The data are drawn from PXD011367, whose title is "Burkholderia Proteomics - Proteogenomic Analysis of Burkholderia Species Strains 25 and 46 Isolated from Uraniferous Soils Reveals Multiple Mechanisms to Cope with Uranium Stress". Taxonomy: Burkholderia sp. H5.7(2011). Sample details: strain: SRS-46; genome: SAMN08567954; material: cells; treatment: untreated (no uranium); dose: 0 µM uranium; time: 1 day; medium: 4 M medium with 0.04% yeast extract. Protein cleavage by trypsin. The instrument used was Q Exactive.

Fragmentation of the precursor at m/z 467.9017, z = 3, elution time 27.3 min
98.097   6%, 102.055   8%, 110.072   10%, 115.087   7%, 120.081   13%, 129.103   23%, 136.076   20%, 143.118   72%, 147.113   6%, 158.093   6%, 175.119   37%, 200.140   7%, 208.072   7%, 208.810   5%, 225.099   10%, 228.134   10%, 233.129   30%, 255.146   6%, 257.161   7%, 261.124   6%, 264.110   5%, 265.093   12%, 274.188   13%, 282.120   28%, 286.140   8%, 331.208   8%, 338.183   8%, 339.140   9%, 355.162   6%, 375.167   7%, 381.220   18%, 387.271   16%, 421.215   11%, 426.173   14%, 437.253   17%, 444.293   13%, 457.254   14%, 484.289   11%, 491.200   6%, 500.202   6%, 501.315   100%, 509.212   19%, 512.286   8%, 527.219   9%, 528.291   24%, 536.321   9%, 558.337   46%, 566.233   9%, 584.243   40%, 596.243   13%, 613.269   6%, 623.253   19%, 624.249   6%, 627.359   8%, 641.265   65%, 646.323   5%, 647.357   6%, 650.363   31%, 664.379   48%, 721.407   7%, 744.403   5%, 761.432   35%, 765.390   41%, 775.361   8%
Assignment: SH(cam)GSTNPYNLVR
P(correct): 45%
Other possibilities: (cam)-SHGSTNPYNLVR (prob. 25%)
Neutral mass: 1400.683 Da
Fragment ions (first sequence):
98.097   6% [none], 102.055   8% [none], 110.072   10% [immonium H], 115.087   7% [none], 120.081   13% [none], 129.103   23% [none], 136.076   20% [immonium Y], 143.118   72% [none], 147.113   6% [none], 158.093   6% [y1-NH3], 175.119   37% [y1], 200.140   7% [int(NL-CO)], 208.072   7% [none], 208.810   5% [none], 225.099   10% [none], 228.134   10% [int(NL)], 233.129   30% [int(PY-CO)], 255.146   6% [none], 257.161   7% [y2-NH3], 261.124   6% [int(PY)], 264.110   5% [none], 265.093   12% [none], 274.188   13% [y2], 282.120   28% [b2], 286.140   8% [none], 331.208   8% [none], 338.183   8% [none], 339.140   9% [b3], 355.162   6% [none], 375.167   7% [int(NPY)], 381.220   18% [y6²⁺], 387.271   16% [y3], 421.215   11% [none], 426.173   14% [b4], 437.253   17% [none], 444.293   13% [none], 457.254   14% [none], 484.289   11% [y4-NH3], 491.200   6% [none], 500.202   6% [none], 501.315   100% [y4], 509.212   19% [b5-H2O], 512.286   8% [none], 527.219   9% [b5], 528.291   24% [none], 536.321   9% [none], 558.337   46% [none], 566.233   9% [none], 584.243   40% [none], 596.243   13% [none], 613.269   6% [a6], 623.253   19% [b6-H2O], 624.249   6% [none], 627.359   8% [none], 641.265   65% [b6], 646.323   5% [none], 647.357   6% [y5-NH3], 650.363   31% [none], 664.379   48% [y5], 721.407   7% [none], 744.403   5% [y6-NH3], 761.432   35% [y6], 765.390   41% [none], 775.361   8% [none]